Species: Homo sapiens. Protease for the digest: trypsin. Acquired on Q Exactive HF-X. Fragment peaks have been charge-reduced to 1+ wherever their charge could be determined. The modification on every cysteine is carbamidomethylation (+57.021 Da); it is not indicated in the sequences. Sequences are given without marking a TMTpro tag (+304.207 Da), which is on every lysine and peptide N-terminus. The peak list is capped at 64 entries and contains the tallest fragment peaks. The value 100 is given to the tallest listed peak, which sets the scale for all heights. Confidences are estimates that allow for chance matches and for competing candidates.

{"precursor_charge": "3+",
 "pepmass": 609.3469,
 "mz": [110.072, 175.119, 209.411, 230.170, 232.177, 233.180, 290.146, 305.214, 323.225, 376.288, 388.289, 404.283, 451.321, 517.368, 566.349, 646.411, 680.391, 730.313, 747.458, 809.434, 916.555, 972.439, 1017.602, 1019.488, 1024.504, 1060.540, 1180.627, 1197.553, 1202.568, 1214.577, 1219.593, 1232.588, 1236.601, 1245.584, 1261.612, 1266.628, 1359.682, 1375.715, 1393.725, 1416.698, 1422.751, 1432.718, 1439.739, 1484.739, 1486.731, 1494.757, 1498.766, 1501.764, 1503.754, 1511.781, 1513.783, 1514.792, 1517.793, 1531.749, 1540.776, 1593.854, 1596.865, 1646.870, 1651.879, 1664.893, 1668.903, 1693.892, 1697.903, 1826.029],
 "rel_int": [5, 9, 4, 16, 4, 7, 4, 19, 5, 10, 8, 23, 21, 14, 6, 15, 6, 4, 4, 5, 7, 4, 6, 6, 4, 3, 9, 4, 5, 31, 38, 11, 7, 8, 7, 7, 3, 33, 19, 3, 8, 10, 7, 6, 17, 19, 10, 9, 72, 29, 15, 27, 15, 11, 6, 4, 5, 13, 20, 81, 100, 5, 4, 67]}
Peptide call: VIETNRENDK, confident
Modified residues: only the fixed ones; Calculated monoisotopic mass: 1825.0191 Da; Precursor mass error: -0.1 ppm; Share of listed intensity explained: 25%; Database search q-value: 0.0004; Source protein: Desmoplakin (DSP, P15924); Protein positions: 654-663; Neutral mass: 1825.019 Da; Order not shown by the fragments: N5-R6
Peak identities:
451.321,y1+
566.349,y2+
680.391,y3+
809.434,y4+
1180.627,y7+
1422.751,y9+
404.283,b1+
517.368,b2+
646.411,b3+
747.458,b4+
1017.602,b6+
1375.715,b9+
376.288,a1+
1826.029,precursor+
305.214,intact tag